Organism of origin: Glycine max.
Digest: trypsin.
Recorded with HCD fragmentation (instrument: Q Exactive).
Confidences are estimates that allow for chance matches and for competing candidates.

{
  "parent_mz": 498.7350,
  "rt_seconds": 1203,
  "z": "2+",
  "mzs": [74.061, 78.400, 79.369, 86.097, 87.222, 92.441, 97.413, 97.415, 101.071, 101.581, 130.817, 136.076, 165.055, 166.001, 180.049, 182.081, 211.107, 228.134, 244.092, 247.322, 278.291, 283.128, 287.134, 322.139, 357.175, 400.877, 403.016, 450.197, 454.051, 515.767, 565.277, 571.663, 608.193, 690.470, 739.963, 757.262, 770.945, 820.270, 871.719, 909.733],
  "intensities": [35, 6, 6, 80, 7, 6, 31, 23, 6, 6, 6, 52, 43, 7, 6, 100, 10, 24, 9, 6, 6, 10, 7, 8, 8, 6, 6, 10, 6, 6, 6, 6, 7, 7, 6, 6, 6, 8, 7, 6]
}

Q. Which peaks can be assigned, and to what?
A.
74.061	imm. T
86.097	imm. L/I
101.071	imm. Q
136.076	imm. Y
182.081	y(1)
211.107	b(2)-NH3
228.134	b(2)
244.092	internal-NE
283.128	y(2)
287.134	internal-TQG
322.139	y(3)-H2O
357.175	b(3)
450.197	y(4)-H2O

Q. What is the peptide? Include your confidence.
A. INEATQGTY, firm

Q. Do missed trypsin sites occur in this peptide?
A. No site was missed.